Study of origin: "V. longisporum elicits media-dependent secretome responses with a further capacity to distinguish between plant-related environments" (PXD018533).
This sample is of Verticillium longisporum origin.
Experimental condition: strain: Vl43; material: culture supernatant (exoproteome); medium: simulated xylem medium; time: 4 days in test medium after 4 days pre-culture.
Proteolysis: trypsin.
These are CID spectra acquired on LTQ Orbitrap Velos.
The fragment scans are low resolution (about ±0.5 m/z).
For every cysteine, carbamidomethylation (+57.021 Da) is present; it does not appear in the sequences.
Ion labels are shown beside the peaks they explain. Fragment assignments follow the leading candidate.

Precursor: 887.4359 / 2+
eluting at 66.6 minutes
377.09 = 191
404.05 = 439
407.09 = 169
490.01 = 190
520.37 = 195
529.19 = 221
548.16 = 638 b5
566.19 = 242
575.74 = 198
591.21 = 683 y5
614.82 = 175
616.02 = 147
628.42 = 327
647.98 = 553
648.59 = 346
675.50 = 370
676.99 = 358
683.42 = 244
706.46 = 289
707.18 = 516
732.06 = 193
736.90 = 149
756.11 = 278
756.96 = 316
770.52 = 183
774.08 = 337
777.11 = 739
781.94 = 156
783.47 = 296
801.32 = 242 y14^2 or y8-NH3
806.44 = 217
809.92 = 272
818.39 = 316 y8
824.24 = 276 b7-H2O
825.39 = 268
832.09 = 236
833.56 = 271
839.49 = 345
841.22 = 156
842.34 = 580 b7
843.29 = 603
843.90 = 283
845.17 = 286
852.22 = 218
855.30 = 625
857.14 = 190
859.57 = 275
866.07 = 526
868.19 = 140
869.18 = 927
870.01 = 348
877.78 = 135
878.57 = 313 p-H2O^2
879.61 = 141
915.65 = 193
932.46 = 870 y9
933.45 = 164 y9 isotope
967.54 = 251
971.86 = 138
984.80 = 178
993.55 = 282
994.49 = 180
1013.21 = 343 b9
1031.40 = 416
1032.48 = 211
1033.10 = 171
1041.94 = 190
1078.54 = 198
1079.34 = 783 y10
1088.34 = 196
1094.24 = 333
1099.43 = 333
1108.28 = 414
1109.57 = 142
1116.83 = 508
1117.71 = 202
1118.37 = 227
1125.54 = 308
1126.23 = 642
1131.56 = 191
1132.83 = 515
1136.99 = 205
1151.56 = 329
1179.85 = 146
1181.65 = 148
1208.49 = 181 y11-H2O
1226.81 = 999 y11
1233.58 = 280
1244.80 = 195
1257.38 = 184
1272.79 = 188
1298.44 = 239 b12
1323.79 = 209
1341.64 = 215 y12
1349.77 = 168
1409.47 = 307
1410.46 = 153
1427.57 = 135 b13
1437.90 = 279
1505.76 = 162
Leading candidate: ATFLDFFNGLGDESIK - firm, 99%
Mods: none | Molecular formula: C82H120N18O26 | Calculated mass: 1772.8621 Da | Precursor error: -2.7 ppm | Matched intensity: 23% | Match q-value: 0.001 | Observed mass: 1772.857 Da